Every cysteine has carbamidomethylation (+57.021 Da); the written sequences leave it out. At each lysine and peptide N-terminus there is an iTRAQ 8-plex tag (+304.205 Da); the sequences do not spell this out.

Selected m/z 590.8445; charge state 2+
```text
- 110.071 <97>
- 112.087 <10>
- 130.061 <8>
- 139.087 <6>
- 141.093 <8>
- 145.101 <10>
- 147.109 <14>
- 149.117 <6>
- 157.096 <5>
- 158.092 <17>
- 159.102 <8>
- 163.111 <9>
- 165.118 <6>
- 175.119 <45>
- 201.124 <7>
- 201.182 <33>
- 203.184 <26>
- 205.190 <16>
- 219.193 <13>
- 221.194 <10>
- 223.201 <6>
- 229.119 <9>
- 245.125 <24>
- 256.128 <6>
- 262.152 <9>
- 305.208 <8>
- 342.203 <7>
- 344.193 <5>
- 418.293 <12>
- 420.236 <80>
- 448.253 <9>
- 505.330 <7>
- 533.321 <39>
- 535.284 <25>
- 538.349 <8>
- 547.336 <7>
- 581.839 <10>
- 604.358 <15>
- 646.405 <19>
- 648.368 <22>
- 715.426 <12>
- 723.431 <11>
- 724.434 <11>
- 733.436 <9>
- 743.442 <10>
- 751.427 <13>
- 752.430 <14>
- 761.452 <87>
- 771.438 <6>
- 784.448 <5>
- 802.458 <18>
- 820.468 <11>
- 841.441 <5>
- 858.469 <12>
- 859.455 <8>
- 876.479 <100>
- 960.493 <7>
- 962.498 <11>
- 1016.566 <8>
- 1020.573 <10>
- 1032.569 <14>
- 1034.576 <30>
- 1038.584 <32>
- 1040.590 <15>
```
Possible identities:
1. DLLSSVSR (very high)
Mods: only the fixed ones
Theoretical neutral mass: 1179.6766 Da
Error: -1.8 ppm
Share of listed intensity explained: 42%
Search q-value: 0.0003
Observed mass: 1179.674 Da
What each peak is:
- 112.087: R-NH3 immonium
- 158.092: y_1-NH3
- 175.119: y_1
- 201.124: internal LS
- 245.125: y_2-NH3
- 262.152: y_2
- 344.193: y_3-NH3
- 420.236: b_1
- 448.253: y_4
- 505.330: a_2
- 533.321: b_2
- 535.284: y_5
- 581.839: prec-H2O²⁺
- 646.405: b_3
- 648.368: y_6
- 715.426: b_4-H2O
- 733.436: b_4
- 743.442: y_7-H2O
- 761.452: y_7
- 802.458: b_5-H2O
- 820.468: b_5

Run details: Sample origin: Capra hircus. Sample conditions: strain: Anhui white goat; material: ovary; itraq mix: prepubertal and pubertal ovaries. The digestion used trypsin. The instrument used was Q Exactive HF.